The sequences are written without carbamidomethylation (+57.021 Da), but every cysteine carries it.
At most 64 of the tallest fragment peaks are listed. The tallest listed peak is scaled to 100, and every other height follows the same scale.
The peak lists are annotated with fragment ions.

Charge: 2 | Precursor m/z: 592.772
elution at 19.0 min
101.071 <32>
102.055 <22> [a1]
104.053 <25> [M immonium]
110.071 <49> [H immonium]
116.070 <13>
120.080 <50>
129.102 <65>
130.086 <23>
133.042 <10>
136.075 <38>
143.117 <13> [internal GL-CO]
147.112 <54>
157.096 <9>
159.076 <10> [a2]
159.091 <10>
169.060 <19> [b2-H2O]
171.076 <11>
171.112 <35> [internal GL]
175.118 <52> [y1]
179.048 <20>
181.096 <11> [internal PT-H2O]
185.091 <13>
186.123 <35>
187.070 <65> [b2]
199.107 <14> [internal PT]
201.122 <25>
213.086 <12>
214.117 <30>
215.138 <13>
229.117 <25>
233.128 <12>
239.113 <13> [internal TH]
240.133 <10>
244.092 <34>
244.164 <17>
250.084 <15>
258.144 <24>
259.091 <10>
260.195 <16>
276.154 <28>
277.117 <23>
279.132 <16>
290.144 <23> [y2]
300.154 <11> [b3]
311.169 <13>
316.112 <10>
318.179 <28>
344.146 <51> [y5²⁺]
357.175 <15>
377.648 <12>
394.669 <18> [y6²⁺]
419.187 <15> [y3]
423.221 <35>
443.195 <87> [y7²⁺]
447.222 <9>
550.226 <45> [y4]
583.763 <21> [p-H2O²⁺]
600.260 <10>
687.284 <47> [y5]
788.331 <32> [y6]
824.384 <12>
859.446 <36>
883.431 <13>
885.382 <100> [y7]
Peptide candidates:
#1 EGLPTHMEDR (prob. 0.99)
Formula: C48H77N15O18S
Monoisotopic mass: 1183.5292 Da
Backbone bonds with an ion: 8 of 9
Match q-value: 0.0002
Order not fixed by the main ion series: E1-G2

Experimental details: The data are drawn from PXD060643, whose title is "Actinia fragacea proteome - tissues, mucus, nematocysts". The sample was taken from Actinia fragacea. Sample conditions: extract: SDT buffer protein extract, trypsin digest. Protease: trypsin. Data were collected on Q Exactive HF.